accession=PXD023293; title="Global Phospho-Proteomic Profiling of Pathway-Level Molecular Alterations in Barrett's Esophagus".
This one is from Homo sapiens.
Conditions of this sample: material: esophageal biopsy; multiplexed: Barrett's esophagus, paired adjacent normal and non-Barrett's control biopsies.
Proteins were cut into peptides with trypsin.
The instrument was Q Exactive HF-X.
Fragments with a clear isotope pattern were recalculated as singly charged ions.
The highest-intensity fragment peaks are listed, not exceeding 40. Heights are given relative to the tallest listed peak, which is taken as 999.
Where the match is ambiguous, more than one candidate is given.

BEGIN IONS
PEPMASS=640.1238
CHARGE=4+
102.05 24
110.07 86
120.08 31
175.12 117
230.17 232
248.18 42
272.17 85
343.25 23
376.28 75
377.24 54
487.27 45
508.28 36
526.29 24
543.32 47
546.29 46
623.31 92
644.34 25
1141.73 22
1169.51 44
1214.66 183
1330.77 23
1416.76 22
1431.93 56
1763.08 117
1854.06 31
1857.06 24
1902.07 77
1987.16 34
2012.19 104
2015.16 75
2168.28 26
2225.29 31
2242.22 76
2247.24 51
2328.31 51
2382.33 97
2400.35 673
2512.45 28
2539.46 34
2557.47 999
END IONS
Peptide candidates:
1. [TMT6plex]-C[Carbamidomethyl]GVPK[TMT6plex]SEAEQK[TMT6plex]LPLGTR, high, 90%
Modified residues: a TMT 6/10/11-plex tag on the N-terminus, carbamidomethylation on C1, a TMT 6/10/11-plex tag on K5 and a TMT 6/10/11-plex tag on K11
Chemical formula: C103[13C]12H196N27[15N]3O32S
Calculated monoisotopic mass: 2556.4666 Da
Explained intensity: 47%
Cleavages seen: 7 of 16
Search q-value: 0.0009
Protein match: RNA-binding protein 10 (RBM10, P98175)
Position in protein: 236-252
Residues whose order the peaks leave open: G2-V3, P4-E9, Q10-K11, P13-L14, G15-T16
Matched peaks:
102.05 → immonium E
175.12 → y1
230.17 → cleaved tag
526.29 → y5-17
543.32 → y5
546.29 → b3
1141.73 → y8
1416.76 → b9
1902.07 → b11
1987.16 → a12
2012.19 → y14
2015.16 → b12
2168.28 → y16
2225.29 → b14
2557.47 → precursor